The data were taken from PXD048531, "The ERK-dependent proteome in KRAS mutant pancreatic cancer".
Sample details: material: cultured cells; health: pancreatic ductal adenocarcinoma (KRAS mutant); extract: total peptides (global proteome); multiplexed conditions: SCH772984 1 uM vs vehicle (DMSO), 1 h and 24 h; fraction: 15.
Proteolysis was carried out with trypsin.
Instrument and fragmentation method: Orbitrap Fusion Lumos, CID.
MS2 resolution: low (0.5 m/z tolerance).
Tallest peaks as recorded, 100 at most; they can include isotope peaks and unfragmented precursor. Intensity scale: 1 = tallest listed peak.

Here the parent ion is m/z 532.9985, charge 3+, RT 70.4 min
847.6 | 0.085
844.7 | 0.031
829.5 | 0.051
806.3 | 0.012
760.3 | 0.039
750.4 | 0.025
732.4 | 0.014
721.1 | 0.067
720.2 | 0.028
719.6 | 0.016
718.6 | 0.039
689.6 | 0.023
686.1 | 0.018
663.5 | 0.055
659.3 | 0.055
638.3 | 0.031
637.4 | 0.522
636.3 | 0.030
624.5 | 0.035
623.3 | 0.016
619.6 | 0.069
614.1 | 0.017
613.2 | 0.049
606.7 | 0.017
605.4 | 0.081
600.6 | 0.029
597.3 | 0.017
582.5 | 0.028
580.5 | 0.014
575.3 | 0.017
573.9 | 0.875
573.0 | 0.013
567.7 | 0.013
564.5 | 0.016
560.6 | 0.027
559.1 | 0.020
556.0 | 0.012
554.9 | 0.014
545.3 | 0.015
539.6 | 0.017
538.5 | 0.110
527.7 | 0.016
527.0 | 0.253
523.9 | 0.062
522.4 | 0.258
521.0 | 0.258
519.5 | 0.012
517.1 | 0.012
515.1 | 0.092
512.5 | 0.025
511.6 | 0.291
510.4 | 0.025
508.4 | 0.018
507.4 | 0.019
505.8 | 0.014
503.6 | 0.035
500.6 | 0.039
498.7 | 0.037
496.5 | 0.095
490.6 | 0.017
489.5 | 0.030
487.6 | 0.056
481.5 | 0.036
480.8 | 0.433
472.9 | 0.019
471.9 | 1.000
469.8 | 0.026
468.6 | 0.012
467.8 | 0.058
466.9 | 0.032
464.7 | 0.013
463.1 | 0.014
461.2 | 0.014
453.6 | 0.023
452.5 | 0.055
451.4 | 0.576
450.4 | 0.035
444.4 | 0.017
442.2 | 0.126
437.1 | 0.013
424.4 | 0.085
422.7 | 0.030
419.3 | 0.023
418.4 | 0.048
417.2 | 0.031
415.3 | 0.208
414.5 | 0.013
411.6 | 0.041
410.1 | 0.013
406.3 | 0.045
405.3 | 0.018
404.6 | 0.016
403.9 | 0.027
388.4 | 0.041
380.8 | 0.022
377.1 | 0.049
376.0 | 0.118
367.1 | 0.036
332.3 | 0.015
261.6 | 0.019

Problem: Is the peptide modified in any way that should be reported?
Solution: Yes, a TMTpro tag on the N-terminus and a TMTpro tag on K9.

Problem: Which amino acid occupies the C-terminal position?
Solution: Lysine (K).

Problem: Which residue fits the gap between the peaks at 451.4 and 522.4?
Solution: Taking the difference yields 71.0, in agreement with alanine (A), residue mass 71.0.

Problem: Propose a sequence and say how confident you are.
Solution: {"(tmtpro)-ILQTSIDAK(tmtpro)": "confident"}

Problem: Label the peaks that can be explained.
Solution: y4++ 376.0; b5-H2O++ 415.3; b1 418.4; b5++ 424.4; y1 451.4; y1 M+1 452.5; b6-H2O++ 471.9; b6++ 480.8; y2 522.4; prec-H2O+++ 527.0; b7++ 538.5; b8++ 573.9; y3 637.4; y3 M+1 638.3; b3 659.3; b5 847.6